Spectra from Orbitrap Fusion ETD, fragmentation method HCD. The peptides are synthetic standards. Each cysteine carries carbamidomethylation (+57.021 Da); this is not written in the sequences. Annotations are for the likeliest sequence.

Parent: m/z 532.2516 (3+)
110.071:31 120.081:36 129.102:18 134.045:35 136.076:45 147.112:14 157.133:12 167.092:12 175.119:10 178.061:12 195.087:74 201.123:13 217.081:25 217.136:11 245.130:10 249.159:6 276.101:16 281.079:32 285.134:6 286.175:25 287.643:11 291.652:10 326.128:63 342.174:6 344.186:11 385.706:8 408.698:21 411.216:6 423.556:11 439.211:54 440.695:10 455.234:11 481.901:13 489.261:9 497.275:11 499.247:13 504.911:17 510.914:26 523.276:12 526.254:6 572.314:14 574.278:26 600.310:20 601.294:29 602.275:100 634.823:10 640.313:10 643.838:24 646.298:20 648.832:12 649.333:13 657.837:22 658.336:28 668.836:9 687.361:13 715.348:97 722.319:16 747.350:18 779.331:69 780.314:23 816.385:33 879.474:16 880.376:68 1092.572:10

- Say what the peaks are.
  134.045 is y1, 281.079 is y2, 722.319 is y6, 779.331 is y7, 880.376 is y8, 440.695 is y8^2, 195.087 is b2, 326.128 is b3, 439.211 is b4, 602.275 is b5, 715.348 is b6, 408.698 is b7^2, 601.294 is b11^2, 657.837 is b12^2, 217.081 is y2-CH4SO, 816.385 is y8-CH4SO, 648.832 is b12-H2O^2, 167.092 is a2, 411.216 is a4, 574.278 is a5, 687.361 is a6, 510.914 is parent-CH4SO^3, 526.254 is parent-H2O^3, 217.136 is int ML-CO, 245.130 is int ML, 110.071 is immonium H, 136.076 is immonium Y, 649.333 is b12-H2O^2 M+1, 658.336 is b12^2 M+1

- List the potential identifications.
  GHMLYLTGDRGIM[Oxidation]D
How sure: firm

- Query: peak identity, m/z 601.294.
  m/z 601.294 is identified as b11^2, representing the first 11 residues (GHMLYLTGDRG), charge 2+.